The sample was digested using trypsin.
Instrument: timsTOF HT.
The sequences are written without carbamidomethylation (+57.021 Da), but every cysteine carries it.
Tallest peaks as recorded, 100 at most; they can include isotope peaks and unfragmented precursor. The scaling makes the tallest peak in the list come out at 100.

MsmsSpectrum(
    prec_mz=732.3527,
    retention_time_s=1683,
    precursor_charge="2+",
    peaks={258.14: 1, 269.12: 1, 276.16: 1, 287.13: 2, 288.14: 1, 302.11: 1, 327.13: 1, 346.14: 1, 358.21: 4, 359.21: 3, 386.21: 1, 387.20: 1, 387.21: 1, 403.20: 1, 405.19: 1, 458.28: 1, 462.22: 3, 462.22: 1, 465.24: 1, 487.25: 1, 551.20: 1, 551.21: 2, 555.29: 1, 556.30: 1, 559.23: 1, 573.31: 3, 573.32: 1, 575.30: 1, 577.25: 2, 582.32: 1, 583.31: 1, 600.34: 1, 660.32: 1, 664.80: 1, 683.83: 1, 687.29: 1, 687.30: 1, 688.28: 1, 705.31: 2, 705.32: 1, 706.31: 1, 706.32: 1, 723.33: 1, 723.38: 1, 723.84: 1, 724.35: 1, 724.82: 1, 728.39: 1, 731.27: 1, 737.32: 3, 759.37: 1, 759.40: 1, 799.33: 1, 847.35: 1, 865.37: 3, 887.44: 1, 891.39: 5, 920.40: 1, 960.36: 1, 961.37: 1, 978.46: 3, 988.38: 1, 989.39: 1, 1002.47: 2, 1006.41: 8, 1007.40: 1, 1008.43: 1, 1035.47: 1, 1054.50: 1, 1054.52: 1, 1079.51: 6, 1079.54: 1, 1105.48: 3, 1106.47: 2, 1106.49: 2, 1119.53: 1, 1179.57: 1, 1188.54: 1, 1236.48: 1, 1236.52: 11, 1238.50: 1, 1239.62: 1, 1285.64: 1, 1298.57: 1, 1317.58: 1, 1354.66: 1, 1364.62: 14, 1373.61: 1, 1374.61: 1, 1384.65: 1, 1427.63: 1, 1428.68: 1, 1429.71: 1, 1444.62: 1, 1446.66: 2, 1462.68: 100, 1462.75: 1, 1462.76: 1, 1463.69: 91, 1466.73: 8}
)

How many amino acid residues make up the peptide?
Residues: 12.

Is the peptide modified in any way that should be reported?
The answer is no.

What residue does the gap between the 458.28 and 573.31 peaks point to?
That is a gap of 115.03, so it matches aspartate (D) (residue mass 115.03).

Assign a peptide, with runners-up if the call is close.
VKMVDWQDGEEK
Confidence in the match: confident

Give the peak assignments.
276.16 [y2]; 462.22 [y4]; 577.25 [y5]; 705.31 [y6]; 891.39 [y7]; 1006.41 [y8]; 1105.48 [y9]; 1236.52 [y10]; 1364.62 [y11]; 458.28 [b4]; 573.31 [b5]; 759.40 [b6]; 887.44 [b7]; 1002.47 [b8]; 1188.54 [b10]; 1317.58 [b11]; 258.14 [y2-H2O]; 687.29 [y6-H2O]; 688.28 [y6-NH3]; 555.29 [b5-H2O]; 1463.69 [p]; 346.14 [internal MVD]; 359.21 [internal KMV]; 706.31 [y6 M+1]; 1106.49 [y9 M+1]
Apparently also in the isolation window: ATNVTLQSVDECK (2+, m/z 732.86): 287.13 [b3]; 487.25 [b5]; 551.21 [y4]; 728.39 [b7]; 737.32 [y6]; 865.37 [y7]; 978.46 [y8]; 1079.51 [y9]